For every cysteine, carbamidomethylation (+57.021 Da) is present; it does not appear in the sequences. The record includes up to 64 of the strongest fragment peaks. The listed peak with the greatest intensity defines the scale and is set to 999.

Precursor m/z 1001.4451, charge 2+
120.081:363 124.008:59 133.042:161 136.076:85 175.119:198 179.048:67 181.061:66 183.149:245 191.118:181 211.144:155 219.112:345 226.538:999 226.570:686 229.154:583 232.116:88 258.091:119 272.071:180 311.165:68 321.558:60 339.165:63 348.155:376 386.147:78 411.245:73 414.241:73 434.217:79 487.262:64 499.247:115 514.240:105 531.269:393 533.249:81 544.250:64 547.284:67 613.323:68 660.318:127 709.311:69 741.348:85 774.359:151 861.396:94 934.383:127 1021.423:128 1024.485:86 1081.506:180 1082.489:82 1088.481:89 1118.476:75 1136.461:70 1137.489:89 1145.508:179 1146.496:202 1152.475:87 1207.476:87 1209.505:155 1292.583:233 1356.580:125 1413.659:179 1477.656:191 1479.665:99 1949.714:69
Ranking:
- FAELGGAFGSGM[+15.9949]AYTM[+15.9949]FGR (confidence 90%)
Mods: oxidation on M12 and oxidation on M16; Molecular formula: C89H128N22O27S2; Theoretical neutral mass: 2000.8761 Da; Share of listed intensity explained: 29%; Bond coverage: 7 of 18; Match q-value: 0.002; Residues whose order the peaks leave open: F1-A2, L4-A7, S10-M12, A13-G18
Annotation: imm(F) (120.081) | imm(Y) (136.076) | y1 (175.119) | a2 (191.118) | b2 (219.112) | b3 (348.155) | y7 (861.396) | y10-CH4SO (1088.481) | y11-CH4SO (1145.508) | y10 (1152.475) | y11 (1209.505) | y12-CH4SO (1292.583) | y12 (1356.580) | y15-CH4SO (1477.656)

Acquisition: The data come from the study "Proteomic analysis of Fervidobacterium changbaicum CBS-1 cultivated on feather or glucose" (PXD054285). The sample was sourced from Fervidobacterium changbaicum. Experimental condition: strain: CBS-1; genome: CP026721. The digestion used trypsin. Mass spectrometer: Orbitrap Exploris 480.